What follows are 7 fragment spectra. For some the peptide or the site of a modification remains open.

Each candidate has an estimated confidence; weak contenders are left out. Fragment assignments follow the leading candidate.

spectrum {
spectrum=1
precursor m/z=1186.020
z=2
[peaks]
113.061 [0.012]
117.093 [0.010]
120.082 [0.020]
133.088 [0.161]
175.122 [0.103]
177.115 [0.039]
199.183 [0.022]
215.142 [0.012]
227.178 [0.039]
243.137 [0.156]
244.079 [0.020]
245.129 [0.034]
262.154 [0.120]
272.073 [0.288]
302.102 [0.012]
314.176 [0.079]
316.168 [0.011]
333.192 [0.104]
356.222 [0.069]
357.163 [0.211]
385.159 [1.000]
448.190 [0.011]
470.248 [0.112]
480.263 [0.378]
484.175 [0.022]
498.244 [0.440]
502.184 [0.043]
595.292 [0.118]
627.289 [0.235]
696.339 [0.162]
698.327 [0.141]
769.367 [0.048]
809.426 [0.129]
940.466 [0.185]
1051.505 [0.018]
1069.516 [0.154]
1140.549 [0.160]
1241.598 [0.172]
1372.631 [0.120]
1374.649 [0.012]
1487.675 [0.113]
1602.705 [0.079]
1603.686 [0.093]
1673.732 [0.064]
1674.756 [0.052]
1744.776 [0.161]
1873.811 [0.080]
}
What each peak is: 175.122 y1+, 262.154 y2+, 333.192 y3+, 480.263 y4+, 595.292 y5+, 696.339 y6+, 809.426 y7+, 940.466 y8+, 1069.516 y9+, 1140.549 y10+, 1241.598 y11+, 1372.631 y12+, 1487.675 y13+, 1602.705 y14+, 1673.732 y15+, 1744.776 y16+, 1873.811 y17+, 272.073 b2+, 385.159 b3+, 498.244 b4+, 627.289 b5+, 698.327 b6+, 769.367 b7+, 245.129 y2-NH3+, 316.168 y3-NH3+, 1051.505 y9-H2O+, 244.079 a2+, 357.163 a3+, 470.248 a4+, 199.183 internal-LL-CO, 215.142 internal-LT, 227.178 internal-LL, 243.137 internal-LE, 302.102 internal-ADD, 314.176 internal-LEA, 356.222 internal-LLE, 120.082 immonium F
ID: C[+57.0215]Q[-17.0265]LLEAADDMTAEMLTDFASR (0.75)

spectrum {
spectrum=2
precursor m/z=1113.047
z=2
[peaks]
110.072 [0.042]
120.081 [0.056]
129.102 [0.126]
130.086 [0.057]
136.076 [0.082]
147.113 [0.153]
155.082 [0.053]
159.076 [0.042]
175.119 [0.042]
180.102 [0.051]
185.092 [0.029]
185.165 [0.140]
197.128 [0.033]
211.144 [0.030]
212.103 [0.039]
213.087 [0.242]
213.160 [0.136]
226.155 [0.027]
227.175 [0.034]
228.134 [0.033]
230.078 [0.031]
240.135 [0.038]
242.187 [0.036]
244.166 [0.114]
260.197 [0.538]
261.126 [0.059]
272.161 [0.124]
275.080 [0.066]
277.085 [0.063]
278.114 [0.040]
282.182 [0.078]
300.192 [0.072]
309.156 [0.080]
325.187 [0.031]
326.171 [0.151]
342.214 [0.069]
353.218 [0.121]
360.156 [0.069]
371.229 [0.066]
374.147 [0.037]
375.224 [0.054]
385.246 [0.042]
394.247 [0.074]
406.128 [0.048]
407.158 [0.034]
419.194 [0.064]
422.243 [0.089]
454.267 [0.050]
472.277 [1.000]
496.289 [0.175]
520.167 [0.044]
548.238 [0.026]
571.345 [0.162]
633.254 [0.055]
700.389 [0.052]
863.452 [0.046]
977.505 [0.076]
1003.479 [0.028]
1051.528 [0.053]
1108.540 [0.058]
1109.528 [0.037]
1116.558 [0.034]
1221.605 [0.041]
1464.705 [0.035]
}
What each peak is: 147.113 y1+, 260.197 y2+, 375.224 y3+, 472.277 y4+, 571.345 y5+, 700.389 y6+, 863.452 y7+, 1108.540 y9+, 1464.705 y12+, 213.160 b2+, 300.192 b3+, 371.229 b4+, 1003.479 b9+, 1116.558 b10+, 129.102 y1-H2O+, 130.086 y1-NH3+, 242.187 y2-H2O+, 454.267 y4-H2O+, 282.182 b3-H2O+, 353.218 b4-H2O+, 185.165 a2+, 159.076 internal-SA, 185.092 internal-PD-CO, 197.128 internal-VP, 213.087 internal-PD, 228.134 internal-NL, 261.126 internal-LM[+15.9949], 272.161 internal-SAL, 277.085 internal-M[+15.9949]E, 278.114 internal-NY, 326.171 internal-EVP, 406.128 internal-M[+15.9949]EE, 407.158 internal-NYE, 419.194 internal-SALM[+15.9949], 520.167 internal-M[+15.9949]EEN, 136.076 immonium Y
ID: LVSALM[+15.9949]EENLMNYEVPDIK via the M+1 peak (0.99)
Modified residues: oxidation on M6
Calculated monoisotopic mass: 2223.0803 Da
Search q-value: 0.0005
Residues the ladder does not order: L1-V2, L5-E7, E8-N9, M11-N12

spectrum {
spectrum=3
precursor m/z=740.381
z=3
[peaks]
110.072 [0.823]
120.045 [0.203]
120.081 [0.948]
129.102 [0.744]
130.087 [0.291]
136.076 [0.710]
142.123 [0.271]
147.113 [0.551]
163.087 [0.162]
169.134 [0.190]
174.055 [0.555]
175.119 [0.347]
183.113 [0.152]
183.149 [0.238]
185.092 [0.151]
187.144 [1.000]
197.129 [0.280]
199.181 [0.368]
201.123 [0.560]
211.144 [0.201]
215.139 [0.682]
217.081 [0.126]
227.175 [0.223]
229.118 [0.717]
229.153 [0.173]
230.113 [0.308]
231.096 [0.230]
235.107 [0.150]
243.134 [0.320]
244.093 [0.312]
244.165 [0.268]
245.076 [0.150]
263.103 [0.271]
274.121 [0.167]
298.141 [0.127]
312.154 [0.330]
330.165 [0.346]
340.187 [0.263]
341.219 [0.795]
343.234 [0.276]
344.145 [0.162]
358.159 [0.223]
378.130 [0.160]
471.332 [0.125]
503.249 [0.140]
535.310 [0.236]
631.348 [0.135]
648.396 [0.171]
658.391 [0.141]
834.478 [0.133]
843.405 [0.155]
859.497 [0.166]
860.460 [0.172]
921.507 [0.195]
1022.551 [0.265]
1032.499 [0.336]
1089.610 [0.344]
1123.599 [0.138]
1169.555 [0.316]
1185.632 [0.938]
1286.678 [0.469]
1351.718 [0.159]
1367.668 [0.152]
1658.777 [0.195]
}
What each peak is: 147.113 y1+, 343.234 y3+, 471.332 y4+, 1185.632 y10+, 1286.678 y11+, 215.139 b2+, 330.165 b3+, 129.102 y1-H2O+, 130.087 y1-NH3+, 229.153 y2-NH3+, 197.129 b2-H2O+, 312.154 b3-H2O+, 187.144 a2+, 344.145 internal-DLD, 378.130 internal-DDF, 120.081 immonium F
ID: LTDLDDFITPSQEC[+57.0215]IKPVK (0.90)
Modified residues: carbamidomethylation on C14
Calculated monoisotopic mass: 2218.1191 Da
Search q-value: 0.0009
Termini: one end was not made by the enzyme
Residues the ladder does not order: L1-T2, L4-I8, P10-I15, P17-V18

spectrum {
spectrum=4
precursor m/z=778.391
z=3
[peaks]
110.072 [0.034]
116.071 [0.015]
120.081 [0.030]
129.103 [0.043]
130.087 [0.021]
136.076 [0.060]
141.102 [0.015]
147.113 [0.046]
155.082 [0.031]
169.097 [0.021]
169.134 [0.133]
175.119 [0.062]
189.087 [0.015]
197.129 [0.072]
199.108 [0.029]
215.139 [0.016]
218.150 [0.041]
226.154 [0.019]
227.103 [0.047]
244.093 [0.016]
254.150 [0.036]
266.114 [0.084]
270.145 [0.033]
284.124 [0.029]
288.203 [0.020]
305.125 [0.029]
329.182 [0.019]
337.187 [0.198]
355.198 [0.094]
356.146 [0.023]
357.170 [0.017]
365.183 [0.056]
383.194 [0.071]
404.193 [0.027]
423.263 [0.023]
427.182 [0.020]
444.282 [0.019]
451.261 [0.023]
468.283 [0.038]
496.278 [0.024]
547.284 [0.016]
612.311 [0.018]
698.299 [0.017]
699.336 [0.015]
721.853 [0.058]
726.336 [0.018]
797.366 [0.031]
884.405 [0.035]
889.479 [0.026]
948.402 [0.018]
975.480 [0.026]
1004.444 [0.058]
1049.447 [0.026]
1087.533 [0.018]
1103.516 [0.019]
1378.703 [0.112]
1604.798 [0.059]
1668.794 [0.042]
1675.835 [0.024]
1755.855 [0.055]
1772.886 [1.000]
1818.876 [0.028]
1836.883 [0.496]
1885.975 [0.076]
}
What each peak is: 175.119 y1+, 948.402 y9+, 721.853 y13++, 1668.794 y15+, 1836.883 y17+, 975.480 y18++, 284.124 b3+, 383.194 b4+, 496.278 b5+, 884.405 y9-CH4SO+, 1378.703 y13-CH4SO+, 1604.798 y15-CH4SO+, 1675.835 y16-CH4SO+, 1772.886 y17-CH4SO+, 1818.876 y17-H2O+, 1885.975 y18-CH4SO+, 266.114 b3-H2O+, 365.183 b4-H2O+, 355.198 a4+, 468.283 a5+, 254.150 internal-GPV
ID: EGPVIPAPEPQLRPPSGM[+15.9949]AC[+57.0215]GR via the M+1 peak (0.90)
Modified residues: oxidation on M18 and carbamidomethylation on C20
Calculated monoisotopic mass: 2331.1464 Da
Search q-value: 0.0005
Residues the ladder does not order: E1-P3, P6-A7, P8-E9, P10-R13, P14-G21

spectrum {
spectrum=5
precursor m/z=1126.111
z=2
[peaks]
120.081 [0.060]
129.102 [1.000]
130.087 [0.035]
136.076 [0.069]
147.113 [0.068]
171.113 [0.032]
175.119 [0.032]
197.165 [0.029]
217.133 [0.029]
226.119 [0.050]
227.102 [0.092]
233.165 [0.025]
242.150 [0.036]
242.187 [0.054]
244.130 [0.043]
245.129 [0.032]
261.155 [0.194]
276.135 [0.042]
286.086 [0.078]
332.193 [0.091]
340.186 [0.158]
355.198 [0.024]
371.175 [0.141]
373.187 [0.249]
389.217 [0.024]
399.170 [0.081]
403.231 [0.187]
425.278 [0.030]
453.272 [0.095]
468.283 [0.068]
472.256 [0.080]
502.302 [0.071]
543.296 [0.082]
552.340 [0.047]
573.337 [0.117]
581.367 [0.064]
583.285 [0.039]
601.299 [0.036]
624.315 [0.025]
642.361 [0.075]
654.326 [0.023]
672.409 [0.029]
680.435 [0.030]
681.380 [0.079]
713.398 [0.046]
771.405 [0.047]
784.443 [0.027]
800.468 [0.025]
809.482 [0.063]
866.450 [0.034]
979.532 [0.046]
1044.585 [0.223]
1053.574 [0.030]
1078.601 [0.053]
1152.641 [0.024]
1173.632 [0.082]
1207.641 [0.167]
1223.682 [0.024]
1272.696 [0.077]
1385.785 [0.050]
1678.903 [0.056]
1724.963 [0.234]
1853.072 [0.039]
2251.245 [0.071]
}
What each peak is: 147.113 y1+, 261.155 y2+, 332.193 y3+, 403.231 y4+, 502.302 y5+, 573.337 y6+, 672.409 y7+, 800.468 y8+, 1044.585 y10+, 1173.632 y11+, 1272.696 y12+, 1385.785 y13+, 1724.963 y16+, 1853.072 y17+, 286.086 b3+, 399.170 b4+, 624.315 b6+, 866.450 b8+, 979.532 b9+, 1078.601 b10+, 1207.641 b11+, 1678.903 b15+, 129.102 y1-H2O+, 130.087 y1-NH3+, 244.130 y2-NH3+, 371.175 a4+, 171.113 internal-VA, 217.133 internal-PF-CO, 227.102 internal-PE, 242.150 internal-AVA, 242.187 internal-IK, 245.129 internal-PF, 276.135 internal-FQ, 340.186 internal-PEL, 355.198 internal-KPE, 373.187 internal-PFQ, 453.272 internal-PELI, 468.283 internal-IKPE, 472.256 internal-PFQV, 543.296 internal-PFQVA, 552.340 internal-PELIV, 642.361 internal-PFQVAV, 681.380 internal-PELIVE, 120.081 immonium F
ID: C[+39.9949]AAIKPELIVEPFQVAVAANK (0.70)

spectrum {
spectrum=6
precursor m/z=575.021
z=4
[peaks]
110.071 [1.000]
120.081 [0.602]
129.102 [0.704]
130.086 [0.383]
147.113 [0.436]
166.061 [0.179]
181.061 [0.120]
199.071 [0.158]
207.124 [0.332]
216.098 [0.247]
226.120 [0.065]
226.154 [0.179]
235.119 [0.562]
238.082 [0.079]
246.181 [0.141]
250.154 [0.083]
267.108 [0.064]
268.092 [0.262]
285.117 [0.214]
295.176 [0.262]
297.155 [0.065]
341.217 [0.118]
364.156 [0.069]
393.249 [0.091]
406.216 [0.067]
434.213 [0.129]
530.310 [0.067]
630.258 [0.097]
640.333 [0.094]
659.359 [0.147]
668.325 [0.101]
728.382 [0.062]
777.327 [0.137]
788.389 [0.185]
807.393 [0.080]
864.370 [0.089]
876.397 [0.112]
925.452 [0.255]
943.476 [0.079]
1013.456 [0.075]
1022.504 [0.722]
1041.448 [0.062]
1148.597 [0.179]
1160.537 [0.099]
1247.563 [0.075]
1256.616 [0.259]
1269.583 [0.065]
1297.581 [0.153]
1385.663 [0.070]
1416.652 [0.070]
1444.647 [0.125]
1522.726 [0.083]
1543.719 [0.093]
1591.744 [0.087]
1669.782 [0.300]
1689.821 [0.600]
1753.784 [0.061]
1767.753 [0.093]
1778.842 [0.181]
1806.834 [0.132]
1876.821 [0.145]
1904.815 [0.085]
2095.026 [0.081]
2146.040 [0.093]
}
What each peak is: 147.113 y1+, 246.181 y2+, 393.249 y3+, 530.310 y4+, 788.389 y6+, 925.452 y7+, 1022.504 y8+, 1256.616 y10+, 1689.821 y14+, 216.098 b2+, 1041.448 b9+, 1767.753 b15+, 1904.815 b16+, 129.102 y1-H2O+, 130.086 y1-NH3+, 199.071 b2-NH3+, 285.117 b3-H3PO4+, 943.476 b9-H3PO4+, 1669.782 b15-H3PO4+, 1806.834 b16-H3PO4+, 1013.456 a9+, 1876.821 a16+, 207.124 internal-HP-CO, 226.120 internal-PQ, 226.154 internal-PK, 235.119 internal-HP, 267.108 internal-HE, 297.155 internal-PQA, 434.213 internal-PQAH, 630.258 internal-PHEEH, 659.359 internal-PKPQAH, 668.325 internal-PQAHPH, 777.327 internal-PHEEHF, 110.071 immonium H, 120.081 immonium F
ID: SQS[+79.9663]PKPQAHPHPHEEHFVK (0.98)
Modified residues: phosphorylation on S3
Calculated monoisotopic mass: 2296.0539 Da
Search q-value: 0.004
Residues the ladder does not order: S1-Q2, S3-K5, P6-H9, P10-H11

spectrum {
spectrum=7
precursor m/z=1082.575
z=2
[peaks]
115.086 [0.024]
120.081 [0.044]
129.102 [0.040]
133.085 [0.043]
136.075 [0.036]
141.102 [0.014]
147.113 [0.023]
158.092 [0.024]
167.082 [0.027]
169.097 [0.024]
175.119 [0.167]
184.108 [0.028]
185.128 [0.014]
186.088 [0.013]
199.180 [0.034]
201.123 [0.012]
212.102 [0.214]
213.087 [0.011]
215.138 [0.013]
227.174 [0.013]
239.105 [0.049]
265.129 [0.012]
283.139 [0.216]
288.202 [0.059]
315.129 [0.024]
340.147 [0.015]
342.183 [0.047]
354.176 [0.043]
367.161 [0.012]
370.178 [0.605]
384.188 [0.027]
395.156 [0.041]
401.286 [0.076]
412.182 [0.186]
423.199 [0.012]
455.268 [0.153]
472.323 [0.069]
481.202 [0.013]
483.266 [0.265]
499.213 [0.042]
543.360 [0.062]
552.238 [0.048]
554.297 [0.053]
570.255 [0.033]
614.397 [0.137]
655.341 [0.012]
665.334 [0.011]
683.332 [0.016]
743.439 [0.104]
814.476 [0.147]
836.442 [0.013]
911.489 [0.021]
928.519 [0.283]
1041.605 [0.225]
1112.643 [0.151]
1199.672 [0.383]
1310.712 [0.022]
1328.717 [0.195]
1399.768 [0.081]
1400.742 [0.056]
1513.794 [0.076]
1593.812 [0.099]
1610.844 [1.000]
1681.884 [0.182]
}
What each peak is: 175.119 y1+, 288.202 y2+, 401.286 y3+, 472.323 y4+, 543.360 y5+, 614.397 y6+, 743.439 y7+, 814.476 y8+, 928.519 y9+, 1041.605 y10+, 1112.643 y11+, 1199.672 y12+, 1328.717 y13+, 1513.794 y15+, 1610.844 y16+, 1681.884 y17+, 370.178 b3+, 483.266 b4+, 554.297 b5+, 158.092 y1-NH3+, 911.489 y9-NH3+, 1310.712 y13-H2O+, 1593.812 y16-NH3+, 342.183 a3+, 455.268 a4+, 141.102 internal-AP-CO, 169.097 internal-AP, 184.108 internal-PN-CO, 185.128 internal-IA, 186.088 internal-NA, 199.180 internal-LL-CO, 212.102 internal-PN, 227.174 internal-LL, 283.139 internal-APN, 315.129 internal-NAE, 354.176 internal-APNA, 412.182 internal-PNAE, 499.213 internal-PNAES
ID: C[+39.9949]LLIAPNAESALNAEAAALLR (0.70)

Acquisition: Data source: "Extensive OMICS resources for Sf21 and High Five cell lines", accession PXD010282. Species in the dataset: Spodoptera frugiperda and Trichoplusia ni. Digest: trypsin. Peaks come from MaxQuant's processed lists, in which most multiply charged fragments are given as 1+.